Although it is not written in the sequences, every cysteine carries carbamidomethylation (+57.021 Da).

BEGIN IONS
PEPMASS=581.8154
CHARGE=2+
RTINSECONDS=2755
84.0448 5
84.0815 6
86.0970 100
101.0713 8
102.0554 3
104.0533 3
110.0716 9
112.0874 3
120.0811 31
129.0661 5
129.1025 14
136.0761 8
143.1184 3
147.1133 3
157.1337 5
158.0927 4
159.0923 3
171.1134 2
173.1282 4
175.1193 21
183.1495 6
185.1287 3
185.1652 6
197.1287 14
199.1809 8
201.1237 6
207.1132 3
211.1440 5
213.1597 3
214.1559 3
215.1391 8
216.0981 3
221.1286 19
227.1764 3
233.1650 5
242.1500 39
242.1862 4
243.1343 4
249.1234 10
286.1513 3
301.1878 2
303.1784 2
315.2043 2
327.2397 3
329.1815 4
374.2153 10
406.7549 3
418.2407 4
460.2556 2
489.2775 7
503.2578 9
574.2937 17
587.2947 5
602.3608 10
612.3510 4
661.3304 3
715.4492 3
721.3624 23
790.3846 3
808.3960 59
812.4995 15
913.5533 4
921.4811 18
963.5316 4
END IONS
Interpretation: GALLSFAEAQR
How sure: 99%
Calculated monoisotopic mass: 1161.6142 Da; Share of listed intensity explained: 65%; Bonds covered: 9 of 10; Order not fixed by the main ion series: G1-A2
Peak identities: {"imm. E-H2O": 84.0448, "imm. L/I": 86.0970, "a2+": 101.0713, "imm. E": 102.0554, "imm. R-NH3": 112.0874, "imm. F": 120.0811, "b2+": 129.0661, "internal AL-CO": 157.1337, "y1-NH3+": 158.0927, "internal LS-CO": 173.1282, "y1+": 175.1193, "internal AL": 185.1287, "internal LL-CO": 199.1809, "internal LS": 201.1237, "a3+": 214.1559, "internal LL": 227.1764, "b3+": 242.1500, "y2-NH3+": 286.1513, "y2+": 303.1784, "y3+": 374.2153, "y4+": 503.2578, "y5+": 574.2937, "y6+": 721.3624, "y7-H2O+": 790.3846, "y7+": 808.3960, "y8+": 921.4811}

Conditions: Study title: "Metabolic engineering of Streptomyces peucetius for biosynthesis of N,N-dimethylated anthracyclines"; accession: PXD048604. The origin of the sample is Streptomyces peucetius subsp. caesius. Enzyme used for proteolysis: trypsin. Mass spectrometer: Q Exactive HF. Fragmentation method: HCD.